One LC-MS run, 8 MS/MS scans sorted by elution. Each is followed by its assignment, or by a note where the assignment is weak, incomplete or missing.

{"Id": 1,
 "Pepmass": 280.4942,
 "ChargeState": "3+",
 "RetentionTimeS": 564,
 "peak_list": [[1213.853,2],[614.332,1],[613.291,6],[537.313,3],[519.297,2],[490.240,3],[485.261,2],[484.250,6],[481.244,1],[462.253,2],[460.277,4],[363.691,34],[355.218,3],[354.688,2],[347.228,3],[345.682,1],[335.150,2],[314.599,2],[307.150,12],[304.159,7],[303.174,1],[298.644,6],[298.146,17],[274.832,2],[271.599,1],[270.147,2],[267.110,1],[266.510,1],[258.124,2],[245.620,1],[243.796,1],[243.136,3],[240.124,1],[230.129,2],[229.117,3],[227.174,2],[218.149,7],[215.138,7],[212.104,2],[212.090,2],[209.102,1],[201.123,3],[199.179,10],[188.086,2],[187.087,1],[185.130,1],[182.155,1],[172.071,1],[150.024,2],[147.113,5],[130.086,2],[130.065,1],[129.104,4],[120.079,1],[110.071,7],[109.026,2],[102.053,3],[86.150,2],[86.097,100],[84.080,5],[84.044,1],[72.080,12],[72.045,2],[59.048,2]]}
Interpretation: LLEEHAK
Probability: 90%
Modified residues: none; Explained intensity: 68%; Bond coverage: 6 of 6; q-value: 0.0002; Species: Homo sapiens; Order taken from the database: none
Peaks accounted for:
Imm-L/I	86.097
y6²⁺	363.691
y5-H2O²⁺	298.146
y5²⁺	307.150
a2	199.179
Imm-H	110.071
y2	218.149
y4	484.250
y5	613.291
Imm-K-NH3	84.080
y1	147.113
y2-NH3	201.123
Imm-E	102.053
y6-H2O²⁺	354.688
b4	485.261
b2	227.174
y1-NH3	130.086
Imm-E-H2O	84.044
internal-HA	209.102
internal-EH	267.110

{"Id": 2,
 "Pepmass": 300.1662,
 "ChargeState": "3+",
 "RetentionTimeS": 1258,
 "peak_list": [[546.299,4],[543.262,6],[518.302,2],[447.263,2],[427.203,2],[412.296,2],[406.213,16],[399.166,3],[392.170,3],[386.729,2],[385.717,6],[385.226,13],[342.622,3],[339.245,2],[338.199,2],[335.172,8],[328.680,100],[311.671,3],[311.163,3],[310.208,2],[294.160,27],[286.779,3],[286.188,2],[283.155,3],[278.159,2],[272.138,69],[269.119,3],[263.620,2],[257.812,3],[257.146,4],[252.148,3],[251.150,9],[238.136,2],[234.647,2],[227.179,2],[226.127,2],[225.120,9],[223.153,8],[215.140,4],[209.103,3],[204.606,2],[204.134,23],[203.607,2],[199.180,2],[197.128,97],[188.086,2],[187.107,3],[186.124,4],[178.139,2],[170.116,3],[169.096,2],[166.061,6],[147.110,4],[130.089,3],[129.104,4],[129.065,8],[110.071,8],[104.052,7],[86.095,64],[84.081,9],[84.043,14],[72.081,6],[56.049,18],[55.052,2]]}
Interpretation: EILHAMGK
Probability: 99%
Modified residues: none; Explained intensity: 65%; Bond coverage: 7 of 7; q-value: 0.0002; Species: Homo sapiens; Order taken from the database: none
Peaks accounted for:
y6²⁺	328.680
y5²⁺	272.138
Imm-L/I	86.095
prec-H2O³⁺	294.160
y2	204.134
y4	406.213
Imm-E-H2O	84.043
y7²⁺	385.226
internal-LH	251.150
Imm-K-NH3	84.081
b2-H2O	225.120
y3	335.172
internal-LH-CO	223.153
Imm-H	110.071
Imm-M	104.052
y5	543.262
a2	215.140
y2-H2O	186.124
b5-H2O	546.299
y1	147.110
y1-H2O	129.104
y2-NH3	187.107
internal-HA	209.103
y4²⁺	203.607
b4-H2O²⁺	238.136

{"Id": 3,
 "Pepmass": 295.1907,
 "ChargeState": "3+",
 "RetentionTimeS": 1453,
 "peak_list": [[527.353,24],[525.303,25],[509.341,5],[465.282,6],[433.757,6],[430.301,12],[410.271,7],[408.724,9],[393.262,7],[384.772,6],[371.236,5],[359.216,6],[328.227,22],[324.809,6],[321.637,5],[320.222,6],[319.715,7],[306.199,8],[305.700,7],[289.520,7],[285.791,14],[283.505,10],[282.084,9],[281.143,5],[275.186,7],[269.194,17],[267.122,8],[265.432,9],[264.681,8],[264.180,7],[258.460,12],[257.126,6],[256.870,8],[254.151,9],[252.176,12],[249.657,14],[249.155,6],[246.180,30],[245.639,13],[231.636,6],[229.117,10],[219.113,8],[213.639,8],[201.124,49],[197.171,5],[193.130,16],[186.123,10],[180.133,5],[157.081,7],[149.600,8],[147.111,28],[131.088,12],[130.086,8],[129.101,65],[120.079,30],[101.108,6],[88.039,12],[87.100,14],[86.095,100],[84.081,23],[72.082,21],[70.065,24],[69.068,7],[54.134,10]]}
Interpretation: DLKPAIVK
Probability: 99%
Modified residues: none; Explained intensity: 59%; Bond coverage: 7 of 7; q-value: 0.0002; Order taken from the database: none
Peaks accounted for:
Imm-L/I	86.095
y1-H2O	129.101
a2	201.124
y2	246.180
y1	147.111
b5	525.303
Imm-P	70.065
y5	527.353
Imm-K-NH3	84.081
y6²⁺	328.227
Imm-V	72.082
Imm-L/I isotope	87.100
a1	88.039
y4	430.301
b2	229.117
b5-H2O²⁺	254.151
y1-NH3	130.086
y5²⁺	264.180
prec-NH3³⁺	289.520
y6-NH3²⁺	319.715
internal-LKPA	410.271
Imm-K	101.108
y7²⁺	384.772
y3²⁺	180.133

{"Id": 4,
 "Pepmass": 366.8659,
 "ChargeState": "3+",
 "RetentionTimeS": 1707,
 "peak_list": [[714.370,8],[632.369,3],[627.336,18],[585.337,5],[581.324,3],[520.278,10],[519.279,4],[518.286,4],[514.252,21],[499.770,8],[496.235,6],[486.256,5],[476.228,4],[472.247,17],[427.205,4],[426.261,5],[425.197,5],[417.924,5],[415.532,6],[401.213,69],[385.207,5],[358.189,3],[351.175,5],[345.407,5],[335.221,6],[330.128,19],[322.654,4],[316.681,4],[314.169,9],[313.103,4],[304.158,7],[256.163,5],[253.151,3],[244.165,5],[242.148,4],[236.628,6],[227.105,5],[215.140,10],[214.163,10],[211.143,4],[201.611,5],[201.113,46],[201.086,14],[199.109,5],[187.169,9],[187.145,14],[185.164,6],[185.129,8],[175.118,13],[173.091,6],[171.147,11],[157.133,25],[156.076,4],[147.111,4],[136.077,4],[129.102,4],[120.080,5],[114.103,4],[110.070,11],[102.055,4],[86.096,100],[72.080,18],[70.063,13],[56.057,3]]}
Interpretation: AIAEELAPER
Probability: 99%
Modified residues: none; Explained intensity: 64%; Bond coverage: 8 of 9; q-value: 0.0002; Order taken from the database: A1-I2
Peaks accounted for:
Imm-L/I	86.096
y3	401.213
y3²⁺	201.113
a2	157.133
b5	514.252
internal-AEE	330.128
b6	627.336
y4	472.247
internal-AE	201.086
Imm-P	70.063
y1	175.118
internal-IAE	314.169
y6	714.370
b2	185.129
y2	304.158
internal-AE-CO	173.091
y4²⁺	236.628
b5-H2O	496.235
y5	585.337
b4	385.207
b3	256.163
a5	486.256
Imm-E	102.055

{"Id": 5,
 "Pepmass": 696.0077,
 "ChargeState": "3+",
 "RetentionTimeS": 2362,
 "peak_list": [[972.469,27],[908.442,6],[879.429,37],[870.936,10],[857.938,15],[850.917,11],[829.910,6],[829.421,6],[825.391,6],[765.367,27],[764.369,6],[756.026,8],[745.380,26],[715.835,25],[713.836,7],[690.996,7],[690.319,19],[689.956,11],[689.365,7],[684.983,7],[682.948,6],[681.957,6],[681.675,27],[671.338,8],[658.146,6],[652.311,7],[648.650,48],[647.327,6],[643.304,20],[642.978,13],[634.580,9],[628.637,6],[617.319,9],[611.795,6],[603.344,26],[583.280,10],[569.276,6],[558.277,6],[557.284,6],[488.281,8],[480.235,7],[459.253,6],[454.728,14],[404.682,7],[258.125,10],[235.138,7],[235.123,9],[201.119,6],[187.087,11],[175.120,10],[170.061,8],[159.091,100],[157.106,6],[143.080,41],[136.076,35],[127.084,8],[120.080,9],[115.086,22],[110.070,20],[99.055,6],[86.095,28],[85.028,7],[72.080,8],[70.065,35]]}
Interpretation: ATSSPMLYEVVYEAGALER
Probability: 60%
Peaks accounted for:
Imm-P	70.065
Imm-Y	136.076
Imm-L/I	86.095
y7	745.380
y8²⁺	454.728
y1	175.120
y4	488.281
Imm-V	72.080
y8	908.442
y1-H2O	157.106

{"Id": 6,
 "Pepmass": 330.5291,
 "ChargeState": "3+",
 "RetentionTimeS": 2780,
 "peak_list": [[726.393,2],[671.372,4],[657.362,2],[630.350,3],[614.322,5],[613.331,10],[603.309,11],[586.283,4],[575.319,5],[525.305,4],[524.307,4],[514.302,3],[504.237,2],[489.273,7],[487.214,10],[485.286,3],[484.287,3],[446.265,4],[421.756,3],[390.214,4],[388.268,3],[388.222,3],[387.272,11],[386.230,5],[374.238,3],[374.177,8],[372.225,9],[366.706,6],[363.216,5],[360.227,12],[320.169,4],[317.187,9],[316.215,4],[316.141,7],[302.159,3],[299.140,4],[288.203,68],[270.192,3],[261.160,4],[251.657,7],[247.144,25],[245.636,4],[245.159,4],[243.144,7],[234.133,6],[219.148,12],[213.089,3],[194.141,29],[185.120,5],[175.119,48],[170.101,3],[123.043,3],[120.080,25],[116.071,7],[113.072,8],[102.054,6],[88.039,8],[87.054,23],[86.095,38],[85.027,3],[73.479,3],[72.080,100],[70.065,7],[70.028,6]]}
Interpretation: VFLENVIR
Probability: 99%
Modified residues: none; Explained intensity: 70%; Bond coverage: 6 of 7; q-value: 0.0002; Species: Homo sapiens; Order taken from the database: V1-F2
Peaks accounted for:
Imm-V	72.080
y2	288.203
y1	175.119
Imm-L/I	86.095
y3²⁺	194.141
b2	247.144
Imm-F	120.080
Imm-N	87.054
b3	360.227
a2	219.148
y3	387.272
b5	603.309
y5-NH3	613.331
y6²⁺	372.225
b4	489.273
Imm-E	102.054
a5	575.319
y6-H2O²⁺	363.216
b5-NH3	586.283
internal-FL	261.160
y5	630.350
y4-NH3	484.287
y2-H2O	270.192

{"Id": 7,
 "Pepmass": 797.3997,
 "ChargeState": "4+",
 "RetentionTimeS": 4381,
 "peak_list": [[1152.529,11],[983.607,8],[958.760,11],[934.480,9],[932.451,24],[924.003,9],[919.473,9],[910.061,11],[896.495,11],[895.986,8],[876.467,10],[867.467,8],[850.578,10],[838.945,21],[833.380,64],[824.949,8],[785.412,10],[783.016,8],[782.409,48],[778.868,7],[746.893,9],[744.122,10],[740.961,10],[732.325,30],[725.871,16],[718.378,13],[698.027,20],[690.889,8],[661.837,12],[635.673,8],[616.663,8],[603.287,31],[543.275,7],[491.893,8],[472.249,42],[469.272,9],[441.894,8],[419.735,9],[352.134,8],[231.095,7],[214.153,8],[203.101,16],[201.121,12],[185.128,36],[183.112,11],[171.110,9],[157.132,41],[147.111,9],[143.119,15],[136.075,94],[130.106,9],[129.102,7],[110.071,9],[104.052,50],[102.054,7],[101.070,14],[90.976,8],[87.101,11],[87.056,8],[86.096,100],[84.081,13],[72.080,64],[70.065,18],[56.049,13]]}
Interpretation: LAASEAATAISHQAIQILGGMGYVTEMPAER
Probability: 90%
Modified residues: none; Explained intensity: 65%; Bond coverage: 12 of 30; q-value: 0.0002; Species: Homo sapiens; Order taken from the database: L1-A2, A3-A6, A7-A14, L18-G19, G20-M21, G22-Y23, M27-R31
Peaks accounted for:
Imm-L/I	86.096
Imm-Y	136.075
y7	833.380
Imm-V	72.080
Imm-M	104.052
b16²⁺	782.409
a2	157.132
b2	185.128
y5	603.287
y6	732.325
y8	932.451
b17²⁺	838.945
Imm-P	70.065
internal-TE-CO	203.101
Imm-Q	101.070
b15²⁺	718.378
internal-IS	201.121
b14²⁺	661.837
y10	1152.529
internal-IS-H2O	183.112
Imm-H	110.071
b19²⁺	924.003
internal-MGY	352.134
b6	543.275
Imm-E	102.054
internal-TE	231.095

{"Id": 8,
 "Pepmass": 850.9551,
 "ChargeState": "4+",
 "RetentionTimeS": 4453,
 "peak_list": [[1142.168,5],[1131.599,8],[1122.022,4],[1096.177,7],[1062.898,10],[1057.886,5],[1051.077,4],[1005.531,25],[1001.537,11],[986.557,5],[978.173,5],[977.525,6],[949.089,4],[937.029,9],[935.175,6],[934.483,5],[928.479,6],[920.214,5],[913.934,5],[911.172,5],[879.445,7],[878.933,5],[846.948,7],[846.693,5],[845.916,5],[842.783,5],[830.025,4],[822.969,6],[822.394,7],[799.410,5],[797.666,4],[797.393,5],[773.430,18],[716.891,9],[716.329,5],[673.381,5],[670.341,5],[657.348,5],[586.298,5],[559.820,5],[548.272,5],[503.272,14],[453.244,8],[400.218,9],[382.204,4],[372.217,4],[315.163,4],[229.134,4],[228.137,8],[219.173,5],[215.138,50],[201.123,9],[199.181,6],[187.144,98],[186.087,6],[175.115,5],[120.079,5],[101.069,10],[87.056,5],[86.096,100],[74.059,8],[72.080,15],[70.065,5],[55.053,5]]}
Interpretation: TLGQAEALDKIC(+57.02)EVDLVISLNIPFETLKDR
Probability: 90%
Modified residues: carbamidomethylation on C12; Explained intensity: 73%; Bond coverage: 13 of 29; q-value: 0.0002; Species: Homo sapiens; Order taken from the database: T1-L2, G3-Q4, E6-C12, L20-N21, P23-R30
Peaks accounted for:
Imm-L/I	86.096
a2	187.144
b2	215.138
y8	1005.531
y13²⁺	773.430
Imm-V	72.080
y8²⁺	503.272
y28³⁺	1062.898
Imm-Q	101.069
y12²⁺	716.891
y16²⁺	937.029
internal-IS	201.123
b4	400.218
Imm-T	74.059
b5-H2O	453.244
b15²⁺	822.394
prec-NH3⁴⁺ isotope	846.948
b17²⁺	928.479
y14²⁺	822.969
y25³⁺	977.525
internal-GQ	186.087
y11²⁺	673.381
prec-NH3⁴⁺	846.693
Imm-P	70.065
Imm-F	120.079
Imm-N	87.056
y17²⁺	986.557
y9²⁺	559.820
b16²⁺	878.933
y18²⁺	1051.077
b4-H2O	382.204

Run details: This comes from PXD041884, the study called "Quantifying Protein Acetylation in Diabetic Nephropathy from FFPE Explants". organism=Homo sapiens. The study tests whether lysine acetylation and protein abundance differ in formalin-fixed paraffin-embedded kidney explant tissue from patients with diabetic kidney disease (n=5) compared with non-diabetic donors (n=7). Total proteome and acetyl-lysine immunoprecipitated peptides were profiled. The deposited runs are group-pooled samples acquired in MS/MS mode to build the peptide identification library. The sample: material: kidney explant tissue (formalin-fixed paraffin-embedded); clinical group: non-diabetic control. Proteolytic enzyme: trypsin. The mass spectrometer used was 6550 iFunnel Q-TOF LC/MS, with CID as the fragmentation method.